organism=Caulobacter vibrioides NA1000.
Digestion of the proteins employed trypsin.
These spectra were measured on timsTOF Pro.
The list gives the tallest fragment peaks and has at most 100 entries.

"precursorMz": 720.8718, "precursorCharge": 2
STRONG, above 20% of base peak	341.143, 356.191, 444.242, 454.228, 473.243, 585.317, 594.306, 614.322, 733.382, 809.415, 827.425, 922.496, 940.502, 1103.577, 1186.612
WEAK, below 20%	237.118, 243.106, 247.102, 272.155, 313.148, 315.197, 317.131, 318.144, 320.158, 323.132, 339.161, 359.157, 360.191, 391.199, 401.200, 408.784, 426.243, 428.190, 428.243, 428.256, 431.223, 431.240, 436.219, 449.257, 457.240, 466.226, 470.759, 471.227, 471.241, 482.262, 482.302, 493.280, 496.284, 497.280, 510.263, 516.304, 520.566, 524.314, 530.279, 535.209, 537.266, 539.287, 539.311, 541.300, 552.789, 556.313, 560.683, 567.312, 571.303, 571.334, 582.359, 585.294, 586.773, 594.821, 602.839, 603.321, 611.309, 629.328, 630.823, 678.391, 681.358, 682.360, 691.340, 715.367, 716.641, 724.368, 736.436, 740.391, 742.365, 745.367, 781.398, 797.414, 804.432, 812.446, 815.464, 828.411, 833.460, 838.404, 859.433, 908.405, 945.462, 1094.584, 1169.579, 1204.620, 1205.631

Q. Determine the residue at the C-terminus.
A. Phenylalanine, F.

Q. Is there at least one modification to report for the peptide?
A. None.

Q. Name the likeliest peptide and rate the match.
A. EAASLLNQLYTAF [99%]

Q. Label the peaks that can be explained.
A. 614.322 (y5), 742.365 (y6), 359.157 (b4), 585.317 (b6), 827.425 (b8), 940.502 (b9), 1103.577 (b10), 1204.620 (b11), 320.158 (y3-H2O), 724.368 (y6-H2O), 838.404 (y7-H2O), 341.143 (b4-H2O), 454.228 (b5-H2O), 567.312 (b6-H2O), 681.358 (b7-H2O), 809.415 (b8-H2O), 922.496 (b9-H2O), 1186.612 (b11-H2O), 356.191 (internal LNQ), 1205.631 (b11+i)